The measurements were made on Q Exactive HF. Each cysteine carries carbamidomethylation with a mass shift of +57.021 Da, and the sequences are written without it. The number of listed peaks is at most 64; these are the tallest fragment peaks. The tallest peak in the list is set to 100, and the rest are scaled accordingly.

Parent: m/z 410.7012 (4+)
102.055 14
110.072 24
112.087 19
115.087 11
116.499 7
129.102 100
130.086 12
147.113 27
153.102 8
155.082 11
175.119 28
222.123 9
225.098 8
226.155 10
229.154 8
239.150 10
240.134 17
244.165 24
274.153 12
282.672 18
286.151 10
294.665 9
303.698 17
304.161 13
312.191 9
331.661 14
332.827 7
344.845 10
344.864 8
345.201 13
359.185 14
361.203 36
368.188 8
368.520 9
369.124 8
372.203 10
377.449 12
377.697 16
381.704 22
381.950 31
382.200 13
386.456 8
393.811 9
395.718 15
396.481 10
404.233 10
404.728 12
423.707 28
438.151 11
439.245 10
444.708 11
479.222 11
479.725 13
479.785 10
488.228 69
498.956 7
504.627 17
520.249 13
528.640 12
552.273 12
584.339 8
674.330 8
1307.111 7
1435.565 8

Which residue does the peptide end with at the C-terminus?
The residue is arginine (R).

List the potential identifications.
QKS(+79.97)LKEEEQERR, probability 0.98

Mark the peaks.
E immonium (102.055), R-NH3 immonium (112.087), y1+ (175.119), y3-NH3++ (222.123), b2-H2O+ (239.150), b2-NH3+ (240.134), y4-NH3++ (286.151), y4++ (294.665), y5++ (359.185), y8+++ (368.520), y6++ (423.707), y7-H2O++ (479.222), y7-H2O++ isotope (479.725), y7++ (488.228), y8++ (552.273)

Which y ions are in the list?
y1, y4, y5, y6, y7 and y8.